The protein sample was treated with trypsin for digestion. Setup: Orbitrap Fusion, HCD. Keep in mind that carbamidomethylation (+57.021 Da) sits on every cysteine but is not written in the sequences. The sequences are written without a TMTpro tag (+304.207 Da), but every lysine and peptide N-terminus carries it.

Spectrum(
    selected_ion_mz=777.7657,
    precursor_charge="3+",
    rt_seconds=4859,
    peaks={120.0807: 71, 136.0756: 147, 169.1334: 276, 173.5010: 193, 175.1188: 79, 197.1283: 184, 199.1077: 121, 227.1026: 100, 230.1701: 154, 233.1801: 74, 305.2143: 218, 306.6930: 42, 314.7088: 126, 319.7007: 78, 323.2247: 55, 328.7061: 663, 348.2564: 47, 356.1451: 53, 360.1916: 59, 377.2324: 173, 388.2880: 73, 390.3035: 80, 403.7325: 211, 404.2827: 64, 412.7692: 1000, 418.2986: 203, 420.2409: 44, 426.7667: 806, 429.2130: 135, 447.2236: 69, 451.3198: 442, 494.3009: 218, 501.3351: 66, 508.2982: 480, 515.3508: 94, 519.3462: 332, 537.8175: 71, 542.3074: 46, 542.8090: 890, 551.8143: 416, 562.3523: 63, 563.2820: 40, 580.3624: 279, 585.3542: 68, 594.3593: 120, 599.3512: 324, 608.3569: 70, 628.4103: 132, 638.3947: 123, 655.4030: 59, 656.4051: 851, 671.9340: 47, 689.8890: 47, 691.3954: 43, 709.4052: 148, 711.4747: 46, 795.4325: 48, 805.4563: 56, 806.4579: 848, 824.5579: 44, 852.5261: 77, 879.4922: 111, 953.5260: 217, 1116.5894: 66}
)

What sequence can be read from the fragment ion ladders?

Precursor m/z = 777.7657, charge = 3+, neutral mass = 2330.275 Da.

The y-ion series, read from the C-terminus, with a start of 19.018 (water plus a proton):
y1 451.3198: +432.3020 = K(+304.21)
y2 580.3624: +129.0426 = E
y3 709.4052: +129.0428 = E
y4 806.4579: +97.0527 = P
y5 953.5260: +147.0681 = F
y6 1116.5894: +163.0634 = Y
Between the last y ion and the whole peptide (MH+): 1214.69 = a gap, not read here

b series, read from the N-terminus, beginning at a proton (1.007):
b1 418.2986: +417.2913 = L/I with the terminal +304.21
b2 519.3462: +101.0476 = T
b3 656.4051: +137.0589 = H
b5 852.5261: +196.1210 = possibly P + V

b 852.5261 plus y 1116.5894 differs from the neutral mass plus two protons by 363.17 = a gap, not read here

These steps get as far as LTH[196.1210 Da][363.17 Da]YFPEEK, leaving the gaps open. L is written for L/I.

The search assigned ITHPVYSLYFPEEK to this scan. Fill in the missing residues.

196.1210 = PV (calculated 196.121)
363.17 = YSL (calculated 363.179)
The whole peptide comes to 2330.281 Da, against 2330.275 measured.

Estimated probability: 0.99
Fragment assignments: 120.0807 imm F, 136.0756 imm Y, 169.1334 PV-CO internal, 197.1283 PV internal, 199.1077 PE-CO internal, 227.1026 PE internal, 305.2143 whole tag, 319.7007 b3-H2O++, 328.7061 b3++, 356.1451 PEE internal, 360.1916 PVY internal, 377.2324 b4++, 390.3035 a1, 403.7325 y4++, 418.2986 b1, 426.7667 b5++, 447.2236 PVYS internal, 451.3198 y1, 501.3351 b2-H2O, 508.2982 b6++, 519.3462 b2, 542.8090 b7-H2O++, 551.8143 b7++, 562.3523 y2-H2O, 580.3624 y2, 599.3512 b8-H2O++, 608.3569 b8++, 628.4103 a3, 638.3947 b3-H2O, 656.4051 b3, 689.8890 b9++, 691.3954 y3-H2O, 709.4052 y3, 806.4579 y4, 852.5261 b5, 953.5260 y5, 1116.5894 y6